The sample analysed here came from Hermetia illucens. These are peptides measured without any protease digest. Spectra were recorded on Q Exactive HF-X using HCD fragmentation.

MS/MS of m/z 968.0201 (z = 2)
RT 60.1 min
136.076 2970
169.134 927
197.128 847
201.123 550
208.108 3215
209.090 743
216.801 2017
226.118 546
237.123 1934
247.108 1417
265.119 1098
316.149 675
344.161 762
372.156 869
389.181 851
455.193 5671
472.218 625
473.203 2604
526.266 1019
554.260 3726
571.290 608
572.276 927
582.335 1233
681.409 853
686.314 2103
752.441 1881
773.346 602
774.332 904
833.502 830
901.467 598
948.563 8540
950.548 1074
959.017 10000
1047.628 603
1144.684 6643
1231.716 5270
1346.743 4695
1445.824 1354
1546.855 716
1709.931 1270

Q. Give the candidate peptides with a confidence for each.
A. QPYTVDSPVPVAVNRPVP
Confidence: 99%

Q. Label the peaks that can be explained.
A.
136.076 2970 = Imm-Y
169.134 927 = unknown
197.128 847 = y2-H2O
201.123 550 = internal-TV
208.108 3215 = b2-H2O
209.090 743 = b2-NH3
216.801 2017 = unknown
226.118 546 = b2
237.123 1934 = internal-YT-CO
247.108 1417 = internal-YT-H2O
265.119 1098 = internal-YT
316.149 675 = internal-TVD
344.161 762 = unknown
372.156 869 = b3-NH3
389.181 851 = b3
455.193 5671 = unknown
472.218 625 = b4-H2O
473.203 2604 = b4-NH3
526.266 1019 = unknown
554.260 3726 = unknown
571.290 608 = b5-H2O
572.276 927 = b5-NH3
582.335 1233 = y5
681.409 853 = y6
686.314 2103 = b6-H2O
752.441 1881 = y7
773.346 602 = b7-H2O
774.332 904 = b7-NH3
833.502 830 = unknown
901.467 598 = unknown
948.563 8540 = y9
950.548 1074 = unknown
959.017 10000 = precursor-H2O²⁺
1047.628 603 = y10
1144.684 6643 = y11
1231.716 5270 = y12
1346.743 4695 = y13
1445.824 1354 = y14
1546.855 716 = y15
1709.931 1270 = y16

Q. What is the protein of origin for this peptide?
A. Uncharacterized protein (HERILL_LOCUS8358, A0A7R8URQ8), residues 210 to 227.